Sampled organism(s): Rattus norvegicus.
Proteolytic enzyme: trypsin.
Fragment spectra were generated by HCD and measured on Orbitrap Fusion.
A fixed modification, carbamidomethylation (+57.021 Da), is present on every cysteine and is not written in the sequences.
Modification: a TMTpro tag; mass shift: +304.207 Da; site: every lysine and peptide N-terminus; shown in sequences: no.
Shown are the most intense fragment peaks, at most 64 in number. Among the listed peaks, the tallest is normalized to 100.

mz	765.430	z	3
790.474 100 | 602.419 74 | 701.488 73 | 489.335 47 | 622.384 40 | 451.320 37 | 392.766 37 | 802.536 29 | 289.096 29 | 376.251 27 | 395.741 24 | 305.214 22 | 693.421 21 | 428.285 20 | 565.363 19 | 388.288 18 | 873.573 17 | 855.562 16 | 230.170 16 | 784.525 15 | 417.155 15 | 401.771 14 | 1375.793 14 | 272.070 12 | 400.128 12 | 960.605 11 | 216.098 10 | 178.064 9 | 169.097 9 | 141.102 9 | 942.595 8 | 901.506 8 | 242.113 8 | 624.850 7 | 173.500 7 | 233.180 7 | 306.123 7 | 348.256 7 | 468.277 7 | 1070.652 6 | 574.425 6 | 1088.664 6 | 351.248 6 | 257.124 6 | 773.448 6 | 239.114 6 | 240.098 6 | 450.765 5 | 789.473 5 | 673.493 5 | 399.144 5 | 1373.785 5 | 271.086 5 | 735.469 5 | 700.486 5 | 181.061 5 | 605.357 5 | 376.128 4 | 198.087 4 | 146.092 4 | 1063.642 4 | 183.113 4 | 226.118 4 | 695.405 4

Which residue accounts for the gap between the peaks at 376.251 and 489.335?
It works out to 113.084, which fits leucine or isoleucine (L/I) (residue mass 113.084).

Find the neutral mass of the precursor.
The neutral mass is 2293.268 Da, from (m/z − 1.00728) × 3.

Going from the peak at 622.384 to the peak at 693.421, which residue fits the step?
The gap is 71.037, which matches alanine (A), residue mass 71.037.

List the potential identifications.
ALLVTASQCQQPAGNK
Confidence in the match: near certain, 99%

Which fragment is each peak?
451.320 → y1
565.363 → y2
622.384 → y3
693.421 → y4
790.474 → y5
395.741 → y5 2+
376.251 → b1
489.335 → b2
602.419 → b3
701.488 → b4
802.536 → b5
873.573 → b6
960.605 → b7
1088.664 → b8
605.357 → y3-NH3
773.448 → y5-NH3
901.506 → y6-NH3
784.525 → b5-H2O
855.562 → b6-H2O
942.595 → b7-H2O
1070.652 → b8-H2O
348.256 → a1
574.425 → a3
673.493 → a4
141.102 → internal PA-CO
169.097 → internal PA
198.087 → internal SQ-H2O
216.098 → internal SQ
226.118 → internal QP
257.124 → internal QQ
289.096 → internal QC
376.128 → internal SQC
417.155 → internal QCQ
305.214 → tag ion

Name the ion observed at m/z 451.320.
m/z 451.320 is y1: the last residue (K), charge 1+.

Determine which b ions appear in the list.
b1, b2, b3, b4, b5, b6, b7 and b8.

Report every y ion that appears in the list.
y1, y2, y3, y4 and y5.